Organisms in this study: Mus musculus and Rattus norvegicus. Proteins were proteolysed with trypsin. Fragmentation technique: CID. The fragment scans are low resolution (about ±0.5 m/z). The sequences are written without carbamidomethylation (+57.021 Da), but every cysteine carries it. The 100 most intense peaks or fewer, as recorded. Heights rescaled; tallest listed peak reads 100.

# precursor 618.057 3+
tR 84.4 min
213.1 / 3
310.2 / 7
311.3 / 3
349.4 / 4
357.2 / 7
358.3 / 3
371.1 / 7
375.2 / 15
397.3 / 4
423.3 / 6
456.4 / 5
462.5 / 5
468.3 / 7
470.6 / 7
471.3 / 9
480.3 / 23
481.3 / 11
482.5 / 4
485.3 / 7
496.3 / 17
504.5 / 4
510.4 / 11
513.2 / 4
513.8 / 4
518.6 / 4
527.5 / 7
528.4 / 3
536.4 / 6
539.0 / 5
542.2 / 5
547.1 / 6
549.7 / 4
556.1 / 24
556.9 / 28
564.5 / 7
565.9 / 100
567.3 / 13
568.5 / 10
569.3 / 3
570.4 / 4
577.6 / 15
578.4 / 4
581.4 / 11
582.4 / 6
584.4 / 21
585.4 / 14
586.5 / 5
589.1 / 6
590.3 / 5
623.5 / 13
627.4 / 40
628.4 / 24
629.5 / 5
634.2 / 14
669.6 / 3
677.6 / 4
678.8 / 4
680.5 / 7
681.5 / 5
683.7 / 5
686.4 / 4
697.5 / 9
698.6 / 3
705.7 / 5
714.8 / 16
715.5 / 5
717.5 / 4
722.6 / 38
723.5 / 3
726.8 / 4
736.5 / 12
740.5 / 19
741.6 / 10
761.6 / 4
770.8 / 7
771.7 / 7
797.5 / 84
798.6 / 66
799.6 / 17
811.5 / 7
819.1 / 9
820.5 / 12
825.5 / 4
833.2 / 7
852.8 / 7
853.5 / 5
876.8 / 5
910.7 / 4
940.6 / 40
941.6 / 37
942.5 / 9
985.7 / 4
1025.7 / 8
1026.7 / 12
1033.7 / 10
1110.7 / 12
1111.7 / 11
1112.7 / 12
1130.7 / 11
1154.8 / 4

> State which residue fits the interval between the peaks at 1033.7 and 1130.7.
For a gap of 97.0, the match is proline (P), with residue mass 97.1.

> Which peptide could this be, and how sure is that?
1. VILGILLPPSILSLEFK (99%)

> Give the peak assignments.
565.9 = y10++ | 722.6 = b7 | 556.9 = y10-H2O++ | 496.3 = b5 | 623.5 = y5 | 820.5 = y15++ | 1112.7 = y10-H2O | 736.5 = y6 | 1130.7 = y10 | 581.4 = a6 | 1033.7 = y9 | 423.3 = y3 | 536.4 = y4 | 723.5 = b7 13C | 213.1 = b2

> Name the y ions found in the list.
y3, y4, y5, y6, y9, y10 and y15.

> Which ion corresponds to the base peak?
At m/z 565.9: y10++, corresponding to the last 10 residues (PPSILSLEFK), charge 2+.

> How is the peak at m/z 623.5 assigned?
The ion y5 gives the peak at m/z 623.5; it corresponds to the last 5 residues (SLEFK), charge 1+.